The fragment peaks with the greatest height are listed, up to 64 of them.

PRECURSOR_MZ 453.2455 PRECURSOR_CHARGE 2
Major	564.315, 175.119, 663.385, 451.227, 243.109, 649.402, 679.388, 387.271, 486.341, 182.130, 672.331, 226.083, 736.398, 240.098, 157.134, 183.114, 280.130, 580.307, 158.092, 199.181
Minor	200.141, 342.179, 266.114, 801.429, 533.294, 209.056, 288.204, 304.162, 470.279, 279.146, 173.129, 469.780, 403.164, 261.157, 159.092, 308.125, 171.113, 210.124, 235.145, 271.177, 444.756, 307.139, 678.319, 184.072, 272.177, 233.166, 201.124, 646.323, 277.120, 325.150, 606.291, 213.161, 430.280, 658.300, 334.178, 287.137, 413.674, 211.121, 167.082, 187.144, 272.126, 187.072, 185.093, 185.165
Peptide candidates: {"NQVLFER": "99%"}
Mods: none
Calculated monoisotopic mass: 904.4767 Da
Precursor mass error: -0.2 ppm
Share of listed intensity explained: 46%
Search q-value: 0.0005
Protein: EF-hand domain-containing protein (THAPSDRAFT_21640, B8BX37)
Residues: 199-205
Stretches of unproven order: N1-Q2
Ions assigned:
564.315  y4
175.119  y1
663.385  y5
451.227  y3
243.109  b2
226.083  b2-NH3
158.092  y1-NH3
342.179  b3
304.162  y2
277.120  internal FE
325.150  b3-NH3
213.161  internal VL
287.137  y2-NH3
185.165  internal VL-CO

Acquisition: Digestion protease: trypsin. Note that the instrument was Q Exactive.